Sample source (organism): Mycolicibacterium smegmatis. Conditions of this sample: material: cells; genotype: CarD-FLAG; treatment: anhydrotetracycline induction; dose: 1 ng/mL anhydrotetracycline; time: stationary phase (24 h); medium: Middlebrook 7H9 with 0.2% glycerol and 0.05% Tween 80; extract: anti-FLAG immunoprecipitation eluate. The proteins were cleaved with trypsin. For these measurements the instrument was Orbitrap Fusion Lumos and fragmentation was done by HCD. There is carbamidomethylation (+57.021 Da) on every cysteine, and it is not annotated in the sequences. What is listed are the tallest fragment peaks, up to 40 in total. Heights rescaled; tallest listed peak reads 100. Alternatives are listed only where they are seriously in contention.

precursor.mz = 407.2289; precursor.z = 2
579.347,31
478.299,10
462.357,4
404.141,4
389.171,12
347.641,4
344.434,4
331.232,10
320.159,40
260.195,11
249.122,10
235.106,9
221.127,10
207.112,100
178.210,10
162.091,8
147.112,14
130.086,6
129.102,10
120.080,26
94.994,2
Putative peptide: SFTFALK
Conf.: 0.99
Also possible: -
Modified residues: none
Calculated mass: 812.4432 Da
Precursor error: +0.0 ppm
Intensity explained: 86%
Bond coverage: 5 of 6
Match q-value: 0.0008
Residues the ladder does not order: S1-F2
Ions assigned: 147.11: y1; 260.20: y2; 331.23: y3; 478.30: y4; 579.35: y5; 235.11: b2; 129.10: y1-H2O; 130.09: y1-NH3; 207.11: a2; 221.13: FT-CO internal; 249.12: FT internal; 320.16: TFA internal; 120.08: Imm-F